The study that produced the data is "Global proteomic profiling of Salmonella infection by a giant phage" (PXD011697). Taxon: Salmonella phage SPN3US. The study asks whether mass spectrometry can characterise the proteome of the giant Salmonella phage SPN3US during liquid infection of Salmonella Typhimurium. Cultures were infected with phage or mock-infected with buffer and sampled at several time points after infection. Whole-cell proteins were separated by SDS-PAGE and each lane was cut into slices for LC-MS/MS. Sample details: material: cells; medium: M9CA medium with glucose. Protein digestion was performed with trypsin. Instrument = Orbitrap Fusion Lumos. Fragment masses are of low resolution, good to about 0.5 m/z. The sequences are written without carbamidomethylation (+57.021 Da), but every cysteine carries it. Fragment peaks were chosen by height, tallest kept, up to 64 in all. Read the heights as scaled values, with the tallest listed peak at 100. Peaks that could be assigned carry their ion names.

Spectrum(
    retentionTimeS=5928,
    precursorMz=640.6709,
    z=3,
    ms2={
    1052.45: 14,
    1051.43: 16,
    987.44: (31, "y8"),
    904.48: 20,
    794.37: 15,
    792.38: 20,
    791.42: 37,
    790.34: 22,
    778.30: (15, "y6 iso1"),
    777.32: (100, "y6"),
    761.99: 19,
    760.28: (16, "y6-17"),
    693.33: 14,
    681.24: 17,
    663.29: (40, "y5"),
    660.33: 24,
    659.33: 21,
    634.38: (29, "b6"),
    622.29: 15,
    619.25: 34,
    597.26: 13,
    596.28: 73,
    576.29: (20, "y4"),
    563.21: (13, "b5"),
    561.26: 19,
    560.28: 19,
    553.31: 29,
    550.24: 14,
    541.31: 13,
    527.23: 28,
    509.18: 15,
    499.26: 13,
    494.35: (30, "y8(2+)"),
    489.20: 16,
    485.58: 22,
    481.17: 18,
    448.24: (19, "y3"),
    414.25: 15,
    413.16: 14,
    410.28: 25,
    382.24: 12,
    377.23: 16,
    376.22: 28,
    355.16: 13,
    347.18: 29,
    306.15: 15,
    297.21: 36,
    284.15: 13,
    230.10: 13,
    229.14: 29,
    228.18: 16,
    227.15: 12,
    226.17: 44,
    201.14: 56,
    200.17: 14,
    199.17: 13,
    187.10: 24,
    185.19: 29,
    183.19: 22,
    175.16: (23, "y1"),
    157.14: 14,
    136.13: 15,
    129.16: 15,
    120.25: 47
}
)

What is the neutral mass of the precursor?
Multiplying (m/z − 1.00728) by 3 gives a neutral mass of 1918.991 Da.

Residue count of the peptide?
Peptide length = 17 residues.

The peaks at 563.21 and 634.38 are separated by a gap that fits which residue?
The separation is 71.17, consistent with alanine (A) at residue mass 71.04.

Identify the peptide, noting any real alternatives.
[-17.0265]-QLLPQAIADPLNSQSWR (prob. 99%)

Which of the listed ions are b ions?
b5 and b6.

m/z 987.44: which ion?
The identity of the m/z 987.44 peak is y8: the last 8 residues (PLNSQSWR), charge 1+.

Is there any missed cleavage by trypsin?
None present.